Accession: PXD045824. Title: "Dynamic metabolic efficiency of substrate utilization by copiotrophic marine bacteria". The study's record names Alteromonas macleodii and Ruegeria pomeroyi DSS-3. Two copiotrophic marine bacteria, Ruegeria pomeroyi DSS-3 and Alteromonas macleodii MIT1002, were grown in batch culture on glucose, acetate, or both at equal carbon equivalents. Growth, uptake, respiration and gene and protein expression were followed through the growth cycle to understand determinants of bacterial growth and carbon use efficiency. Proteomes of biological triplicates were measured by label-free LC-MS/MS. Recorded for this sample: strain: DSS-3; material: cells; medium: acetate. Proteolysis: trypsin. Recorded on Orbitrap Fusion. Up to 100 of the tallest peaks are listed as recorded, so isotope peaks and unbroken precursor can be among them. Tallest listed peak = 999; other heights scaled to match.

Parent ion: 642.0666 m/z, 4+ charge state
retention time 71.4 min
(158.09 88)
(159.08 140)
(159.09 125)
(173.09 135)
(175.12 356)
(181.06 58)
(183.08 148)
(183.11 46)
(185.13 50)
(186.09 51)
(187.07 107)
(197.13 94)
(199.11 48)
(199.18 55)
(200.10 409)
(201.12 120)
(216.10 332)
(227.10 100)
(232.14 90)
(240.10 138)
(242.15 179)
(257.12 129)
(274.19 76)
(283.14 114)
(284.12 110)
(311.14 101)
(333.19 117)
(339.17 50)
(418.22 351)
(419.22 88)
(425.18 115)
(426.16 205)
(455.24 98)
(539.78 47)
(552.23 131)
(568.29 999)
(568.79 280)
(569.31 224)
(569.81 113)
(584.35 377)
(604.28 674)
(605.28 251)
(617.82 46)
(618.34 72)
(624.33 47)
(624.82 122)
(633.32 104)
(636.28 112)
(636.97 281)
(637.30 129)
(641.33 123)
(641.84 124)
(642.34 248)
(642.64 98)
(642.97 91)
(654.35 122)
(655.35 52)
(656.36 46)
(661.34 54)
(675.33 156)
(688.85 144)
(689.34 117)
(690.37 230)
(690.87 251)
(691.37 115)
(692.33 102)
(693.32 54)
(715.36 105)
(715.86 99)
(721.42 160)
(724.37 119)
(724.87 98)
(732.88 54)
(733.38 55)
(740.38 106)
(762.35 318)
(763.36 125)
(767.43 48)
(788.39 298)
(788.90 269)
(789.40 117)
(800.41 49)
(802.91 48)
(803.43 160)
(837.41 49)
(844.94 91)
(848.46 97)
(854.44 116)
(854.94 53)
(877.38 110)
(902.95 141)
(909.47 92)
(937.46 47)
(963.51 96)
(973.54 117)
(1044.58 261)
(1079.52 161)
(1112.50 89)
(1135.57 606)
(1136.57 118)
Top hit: AQVTEEGARHPVTAQLDSAGEWGR [99%]
PTMs: none; Chemical formula: C108H169N35O38; Intensity explained: 34%; Bond coverage: 12 of 23; From protein: Glutamine amidotransferase domain-containing protein (SPO0136, Q5LWT1); Location: 414-437; Protein's organism: Ruegeria pomeroyi; Order not fixed by the main ion series: A1-Q2, V3-H10, P11-T13, G20-E21
Ions assigned:
158.09  y(1)-NH3
159.09  imm(W)
175.12  y(1)
183.08  b(2)-NH3
200.10  b(2)
216.10  internal SAG
232.14  y(2)
418.22  y(3)
419.22  y(3) iso1
604.28  y(5)
605.28  y(5) iso1
675.33  y(6)
688.85  b(13)++
715.36  b(14)-H2O++
715.86  b(14)-H2O++ iso1
724.37  b(14)++
724.87  b(14)++ iso1
762.35  y(7)
763.36  y(7) iso1
788.39  b(15)++
788.90  b(15)++ iso1
789.40  b(15)++ iso2
844.94  b(16)++
877.38  y(8)
937.46  b(18)-NH3++
1079.52  b(10)
Probable second peptide in the scan: QGAADYSVPEGMHPNVVR, 3+, precursor 642.97. Ions: b(2) 186.09, b(3) 257.12, y(2) 274.19, y(5) 584.35, y(8) 909.47, y(10) 1135.57